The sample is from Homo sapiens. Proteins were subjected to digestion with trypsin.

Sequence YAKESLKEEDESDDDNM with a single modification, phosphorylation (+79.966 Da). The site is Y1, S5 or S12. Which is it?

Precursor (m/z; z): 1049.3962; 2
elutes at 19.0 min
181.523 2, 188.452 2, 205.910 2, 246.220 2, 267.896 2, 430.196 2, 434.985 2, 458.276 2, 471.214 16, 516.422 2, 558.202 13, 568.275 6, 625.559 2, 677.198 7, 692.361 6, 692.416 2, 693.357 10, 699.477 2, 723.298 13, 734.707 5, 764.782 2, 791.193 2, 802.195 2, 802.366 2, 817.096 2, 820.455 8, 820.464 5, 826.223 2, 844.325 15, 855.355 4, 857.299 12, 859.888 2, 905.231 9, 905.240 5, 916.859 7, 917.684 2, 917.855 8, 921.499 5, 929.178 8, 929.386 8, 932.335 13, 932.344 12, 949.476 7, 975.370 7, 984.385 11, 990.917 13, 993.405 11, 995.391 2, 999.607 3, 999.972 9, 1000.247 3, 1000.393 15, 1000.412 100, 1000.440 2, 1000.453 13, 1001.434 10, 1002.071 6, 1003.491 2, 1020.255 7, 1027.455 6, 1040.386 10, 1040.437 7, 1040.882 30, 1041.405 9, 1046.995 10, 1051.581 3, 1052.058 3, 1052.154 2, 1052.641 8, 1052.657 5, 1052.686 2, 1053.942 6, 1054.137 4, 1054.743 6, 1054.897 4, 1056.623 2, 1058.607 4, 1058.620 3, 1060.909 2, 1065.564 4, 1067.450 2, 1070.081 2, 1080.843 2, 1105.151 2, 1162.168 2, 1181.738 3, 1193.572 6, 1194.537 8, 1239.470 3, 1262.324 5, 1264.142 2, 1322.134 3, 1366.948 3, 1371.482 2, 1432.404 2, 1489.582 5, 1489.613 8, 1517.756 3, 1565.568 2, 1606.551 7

b7 at 820.455, y7 at 905.231 and y8 at 1020.255 can be matched with the modification on S12, but not with it on S5. The ions b7 at 820.455, y7 at 905.231 and y15++ at 932.344 fit S12 and not Y1. The modification is on S12: YAKESLKEEDES(ph)DDDNM.

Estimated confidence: 99%
Ion assignments:
mz,ion
1000.412,p-H3PO4++
1040.882,p-NH3++
932.344,y15++
1040.386,p-H2O++
905.231,y7
917.855,b15++
1489.613,b12
820.455,b7
1606.551,y13
1020.255,y8
692.361,b6
1193.572,b10